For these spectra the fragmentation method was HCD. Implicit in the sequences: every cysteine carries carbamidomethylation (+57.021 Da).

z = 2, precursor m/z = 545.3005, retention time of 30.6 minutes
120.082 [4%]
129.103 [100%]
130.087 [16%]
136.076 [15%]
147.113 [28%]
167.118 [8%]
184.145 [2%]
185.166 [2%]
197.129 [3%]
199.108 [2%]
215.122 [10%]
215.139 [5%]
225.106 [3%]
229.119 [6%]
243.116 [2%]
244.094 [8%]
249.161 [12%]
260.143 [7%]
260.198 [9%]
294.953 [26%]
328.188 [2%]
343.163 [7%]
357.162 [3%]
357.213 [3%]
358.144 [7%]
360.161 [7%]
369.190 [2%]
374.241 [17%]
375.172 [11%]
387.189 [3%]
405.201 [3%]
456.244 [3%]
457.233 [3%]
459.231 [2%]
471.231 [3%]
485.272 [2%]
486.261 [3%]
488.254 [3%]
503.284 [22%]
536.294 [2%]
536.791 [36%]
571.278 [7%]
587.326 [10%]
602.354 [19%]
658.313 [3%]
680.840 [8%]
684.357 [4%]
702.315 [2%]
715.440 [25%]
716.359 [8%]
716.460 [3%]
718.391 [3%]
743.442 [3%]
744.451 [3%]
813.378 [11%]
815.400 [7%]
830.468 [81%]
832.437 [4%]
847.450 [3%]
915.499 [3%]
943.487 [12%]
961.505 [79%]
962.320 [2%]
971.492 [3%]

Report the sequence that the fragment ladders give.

The 2+ precursor at m/z 545.3005 corresponds to a neutral mass of 1088.586 Da.

y ladder from the C-terminus, baseline water + proton = 19.018:
y1 147.113: +128.095 = K
y2 260.198: +113.085 = L/I
y3 374.241: +114.043 = N
y4 503.284: +129.043 = E
y5 602.354: +99.070 = V
y6 715.440: +113.086 = L/I
y7 830.468: +115.028 = D
y8 961.505: +131.037 = M
What is left from the last y ion to MH+: 128.09 = K

We read the b series from the N-terminus, starting from a proton (1.007):
b2 260.143: +259.136 = perhaps K + M (order unknown)
b3 375.172: +115.029 = D
b4 488.254: +113.082 = L/I
b5 587.326: +99.072 = V
b6 716.359: +129.033 = E
b8 943.487: +227.128 = perhaps A + R, or L/I + N, or Q + V (order unknown)
Gap between the last b ion and the whole peptide (MH+, less water): 128.10 = K

The matched peptide is KMDLVENIK, calculated mass 1088.590 Da. The mass differences alone cannot distinguish L from I.

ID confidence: 90%
Peak annotations:
y1-H2O: 129.103
y1-NH3: 130.087
y1: 147.113
internal DL: 229.119
b2-NH3: 243.116
internal EN: 244.094
b2: 260.143
y2: 260.198
internal DLV: 328.188
internal VEN: 343.163
b3-H2O: 357.162
y3-NH3: 357.213
b3-NH3: 358.144
internal MDL: 360.161
y3: 374.241
b3: 375.172
internal LVEN: 456.244
internal DLVE: 457.233
internal MDLV: 459.231
b4-NH3: 471.231
y4-H2O: 485.272
y4-NH3: 486.261
b4: 488.254
y4: 503.284
p-H2O++: 536.294
p-NH3++: 536.791
b5: 587.326
y5: 602.354
y6: 715.440
b6: 716.359
b7-NH3: 813.378
y7: 830.468
a8: 915.499
b8: 943.487
y8: 961.505